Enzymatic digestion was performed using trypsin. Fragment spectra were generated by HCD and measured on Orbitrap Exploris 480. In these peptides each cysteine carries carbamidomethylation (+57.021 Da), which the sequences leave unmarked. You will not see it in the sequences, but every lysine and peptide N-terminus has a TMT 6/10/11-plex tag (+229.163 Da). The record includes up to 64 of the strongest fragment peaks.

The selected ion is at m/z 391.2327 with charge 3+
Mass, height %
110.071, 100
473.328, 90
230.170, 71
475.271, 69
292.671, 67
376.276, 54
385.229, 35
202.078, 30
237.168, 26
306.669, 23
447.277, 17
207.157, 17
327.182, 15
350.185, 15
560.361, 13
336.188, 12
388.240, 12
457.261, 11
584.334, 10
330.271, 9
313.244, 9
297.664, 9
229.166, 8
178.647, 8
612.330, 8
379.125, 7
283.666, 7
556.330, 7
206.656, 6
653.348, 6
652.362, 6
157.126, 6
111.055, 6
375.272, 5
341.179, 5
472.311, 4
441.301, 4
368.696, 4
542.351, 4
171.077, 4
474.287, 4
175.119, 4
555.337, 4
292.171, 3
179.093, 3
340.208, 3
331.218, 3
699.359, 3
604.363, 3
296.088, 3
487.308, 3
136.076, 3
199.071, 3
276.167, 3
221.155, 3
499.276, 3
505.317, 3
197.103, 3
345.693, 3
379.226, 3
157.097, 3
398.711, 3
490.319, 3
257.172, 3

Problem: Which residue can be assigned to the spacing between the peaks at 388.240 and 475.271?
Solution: gap=87.031; residue=serine (S); residue mass=87.032

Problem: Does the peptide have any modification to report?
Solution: None to report.

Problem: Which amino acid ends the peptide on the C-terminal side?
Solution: The residue is lysine (K).

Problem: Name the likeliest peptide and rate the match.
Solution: TGSHSPK [98%]

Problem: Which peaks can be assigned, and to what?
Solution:
imm. H	110.071
cleaved tag	230.170
y2 2+	237.168
b4-H2O 2+	297.664
b4 2+	306.669
b1	331.218
y4-H2O 2+	340.208
b5-H2O 2+	341.179
b5 2+	350.185
y1	376.276
p-H2O 3+	385.229
b2	388.240
b6 2+	398.711
a3	447.277
b3-H2O	457.261
y2	473.328
b3	475.271
y3-H2O	542.351
y3	560.361
a4	584.334
b4	612.330
b5	699.359

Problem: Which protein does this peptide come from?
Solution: Alkaline phosphatase family protein (EG352_09845, A0A5R9PKB0, Chryseobacterium indologenes), residues 131 to 137; the same sequence is also encoded elsewhere (other genes: 2).